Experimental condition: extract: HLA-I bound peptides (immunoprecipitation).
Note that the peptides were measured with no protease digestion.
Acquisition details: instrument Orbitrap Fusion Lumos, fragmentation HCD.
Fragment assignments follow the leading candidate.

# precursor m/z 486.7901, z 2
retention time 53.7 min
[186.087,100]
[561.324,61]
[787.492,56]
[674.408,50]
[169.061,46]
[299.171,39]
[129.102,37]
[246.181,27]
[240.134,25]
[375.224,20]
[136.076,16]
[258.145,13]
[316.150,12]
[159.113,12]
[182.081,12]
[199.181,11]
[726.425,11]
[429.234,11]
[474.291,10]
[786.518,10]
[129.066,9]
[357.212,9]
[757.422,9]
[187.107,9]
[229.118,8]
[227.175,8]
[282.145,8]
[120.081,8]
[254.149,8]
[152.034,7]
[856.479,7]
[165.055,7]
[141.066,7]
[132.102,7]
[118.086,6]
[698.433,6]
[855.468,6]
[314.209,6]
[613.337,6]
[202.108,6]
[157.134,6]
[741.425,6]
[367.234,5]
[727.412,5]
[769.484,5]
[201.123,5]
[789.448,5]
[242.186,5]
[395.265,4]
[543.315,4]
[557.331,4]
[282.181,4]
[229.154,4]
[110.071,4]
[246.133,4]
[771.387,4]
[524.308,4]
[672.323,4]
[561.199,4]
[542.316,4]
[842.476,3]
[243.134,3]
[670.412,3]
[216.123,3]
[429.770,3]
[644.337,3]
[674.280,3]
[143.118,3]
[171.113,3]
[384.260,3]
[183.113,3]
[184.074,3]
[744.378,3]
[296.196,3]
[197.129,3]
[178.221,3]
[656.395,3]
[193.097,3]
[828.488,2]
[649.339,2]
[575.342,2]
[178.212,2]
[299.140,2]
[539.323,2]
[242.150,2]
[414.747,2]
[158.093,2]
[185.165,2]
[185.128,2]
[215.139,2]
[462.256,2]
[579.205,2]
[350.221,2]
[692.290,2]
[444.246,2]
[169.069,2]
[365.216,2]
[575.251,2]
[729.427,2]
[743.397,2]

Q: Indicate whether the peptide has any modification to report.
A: No reportable modification.

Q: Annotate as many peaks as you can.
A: 118.09 = y1 | 158.09 = a2 | 159.11 = internal-SV-CO | 169.06 = b2-NH3 | 183.11 = internal-IS-H2O | 186.09 = b2 | 187.11 = internal-SV | 199.18 = internal-LI-CO | 201.12 = internal-IS | 227.18 = internal-LI | 229.12 = internal-VE | 229.15 = y2-NH3 | 240.13 = internal-EK-H2O | 242.15 = internal-QL | 246.18 = y2 | 258.15 = internal-EK | 282.15 = b3-NH3 | 296.20 = internal-LIS-H2O | 299.17 = b3 | 314.21 = internal-LIS | 316.15 = internal-SVE | 357.21 = y3-H2O | 375.22 = y3 | 429.23 = internal-ISVE | 444.25 = internal-SVEK | 474.29 = y4 | 543.32 = y5-H2O | 561.32 = y5 | 656.40 = y6-H2O | 674.41 = y6 | 769.48 = y7-H2O | 787.49 = y7

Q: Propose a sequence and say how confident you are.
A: GQLISVEKV (confidence 0.99)